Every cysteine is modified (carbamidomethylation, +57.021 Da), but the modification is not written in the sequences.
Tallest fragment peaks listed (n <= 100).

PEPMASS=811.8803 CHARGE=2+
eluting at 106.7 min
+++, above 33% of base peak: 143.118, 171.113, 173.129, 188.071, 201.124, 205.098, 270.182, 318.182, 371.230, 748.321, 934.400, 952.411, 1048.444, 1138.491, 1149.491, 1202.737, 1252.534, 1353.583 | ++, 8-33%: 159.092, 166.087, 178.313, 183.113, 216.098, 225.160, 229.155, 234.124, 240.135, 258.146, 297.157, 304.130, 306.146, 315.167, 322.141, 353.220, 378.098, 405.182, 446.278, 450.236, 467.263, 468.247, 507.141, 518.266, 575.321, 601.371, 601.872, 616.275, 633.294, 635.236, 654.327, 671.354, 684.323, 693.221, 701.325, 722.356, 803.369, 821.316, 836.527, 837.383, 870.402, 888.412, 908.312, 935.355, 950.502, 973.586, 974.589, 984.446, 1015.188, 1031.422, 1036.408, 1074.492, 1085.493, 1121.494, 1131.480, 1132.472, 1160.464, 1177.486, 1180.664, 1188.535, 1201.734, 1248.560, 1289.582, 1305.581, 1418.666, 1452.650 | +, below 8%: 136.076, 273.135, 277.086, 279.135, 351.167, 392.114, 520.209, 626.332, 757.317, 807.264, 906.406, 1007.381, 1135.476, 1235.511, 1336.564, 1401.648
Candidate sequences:
#1 GIVTNWDDM(ox)EKIW: 99%
Mods: oxidation on M9 | Share of listed intensity explained: 65% | Bonds covered: 11 of 12 | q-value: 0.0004 | Observed mass: 1621.746 Da | Termini: one end was not made by the enzyme | Order taken from the database: G1-I2
Labelled peaks:
171.11  b2
143.12  a2
205.10  y1
1353.58  y10
270.18  b3
1138.49  y8
173.13  int VT-28
952.41  y7
1149.49  a10
201.12  int VT
1252.53  y9
934.40  y7-18
318.18  y2
371.23  b4
1048.44  b9
159.09  W immonium
1289.58  y10-64
446.28  y3
837.38  y6
507.14  int DDM(ox)E
216.10  int TN
1418.67  b12
240.14  int EK-18
353.22  b4-18
1160.46  b10-17
315.17  int VTN
654.33  b6-17
1074.49  y8-64
1305.58  b11
1452.65  y11
722.36  y5
1188.54  y9-64
1177.49  b10
467.26  b5-18
984.45  b9-64
671.35  b6
468.25  b5-17
888.41  y7-64
1031.42  b9-17
405.18  int M(ox)EK
575.32  y4
518.27  int M(ox)EKI
297.16  int VTN-18
803.37  prec-17^2+
701.33  b12-17^2+
183.11  int VT-18
378.10  int DDM(ox)
258.15  int EK
392.11  int DM(ox)E
520.21  int DM(ox)EK
1401.65  b12-17
1235.51  y9-17
277.09  int M(ox)E
1336.56  y10-17

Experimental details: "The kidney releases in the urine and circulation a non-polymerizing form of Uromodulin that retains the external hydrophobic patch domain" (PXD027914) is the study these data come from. Sample organism: Homo sapiens. Sample details: method: Orbitrap Fusion Lumos, chymotrypsin digest, EThcD. The digestion used chymotrypsin. The technique used to fragment the peptides was HCD.